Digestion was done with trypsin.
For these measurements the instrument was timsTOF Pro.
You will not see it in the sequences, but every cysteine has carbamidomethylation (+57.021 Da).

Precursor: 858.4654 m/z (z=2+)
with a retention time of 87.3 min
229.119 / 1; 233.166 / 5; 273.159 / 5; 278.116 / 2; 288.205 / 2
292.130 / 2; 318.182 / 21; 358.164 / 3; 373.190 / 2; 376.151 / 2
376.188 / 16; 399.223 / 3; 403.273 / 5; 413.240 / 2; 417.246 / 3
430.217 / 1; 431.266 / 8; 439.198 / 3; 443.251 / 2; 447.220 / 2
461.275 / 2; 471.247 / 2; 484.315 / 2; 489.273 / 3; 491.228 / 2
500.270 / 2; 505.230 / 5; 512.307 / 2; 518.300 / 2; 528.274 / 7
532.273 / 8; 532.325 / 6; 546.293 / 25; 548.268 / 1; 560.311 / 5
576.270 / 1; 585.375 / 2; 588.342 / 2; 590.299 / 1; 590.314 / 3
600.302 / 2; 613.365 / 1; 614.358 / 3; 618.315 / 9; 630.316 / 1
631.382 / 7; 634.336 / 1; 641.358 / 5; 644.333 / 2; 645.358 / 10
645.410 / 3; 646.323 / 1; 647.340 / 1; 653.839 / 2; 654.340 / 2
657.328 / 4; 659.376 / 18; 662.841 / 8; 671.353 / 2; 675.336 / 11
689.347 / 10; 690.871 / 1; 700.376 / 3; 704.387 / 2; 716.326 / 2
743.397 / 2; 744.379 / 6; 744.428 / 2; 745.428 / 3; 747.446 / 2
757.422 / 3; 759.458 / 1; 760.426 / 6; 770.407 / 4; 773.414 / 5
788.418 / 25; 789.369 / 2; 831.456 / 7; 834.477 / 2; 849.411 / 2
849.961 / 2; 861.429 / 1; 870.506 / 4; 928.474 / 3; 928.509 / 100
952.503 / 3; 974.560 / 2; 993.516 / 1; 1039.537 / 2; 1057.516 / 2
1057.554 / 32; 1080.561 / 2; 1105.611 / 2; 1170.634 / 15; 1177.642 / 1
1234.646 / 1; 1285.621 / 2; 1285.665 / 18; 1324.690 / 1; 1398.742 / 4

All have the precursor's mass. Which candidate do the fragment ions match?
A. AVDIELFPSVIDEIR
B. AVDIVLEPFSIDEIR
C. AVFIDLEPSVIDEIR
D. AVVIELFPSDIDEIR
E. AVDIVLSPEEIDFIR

It's C: AVFIDLEPSVIDEIR. Matched b and y ions per candidate: 12 for A, 6 for B, 17 for C, 6 for D and 3 for E.

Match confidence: confident
Annotation: {"internal ID": 229.119, "y2": 288.205, "b3": 318.182, "internal DLE": 358.164, "internal FID": 376.188, "a4": 403.273, "y3": 417.246, "b4": 431.266, "internal IDLE": 471.247, "internal FIDL": 489.273, "a5": 518.300, "y4": 532.273, "b5": 546.293, "a6": 631.382, "y11-H2O(2+)": 634.336, "b6-H2O": 641.358, "y5": 645.358, "b6": 659.376, "y12-H2O(2+)": 690.871, "y6": 744.428, "a7": 760.426, "b7-H2O": 770.407, "y13(2+)": 773.414, "b7": 788.418, "y7": 831.456, "precursor-NH3(2+)": 849.961, "y8": 928.509, "y9-H2O": 1039.537, "y9": 1057.554, "y10": 1170.634, "y11": 1285.665, "y12": 1398.742}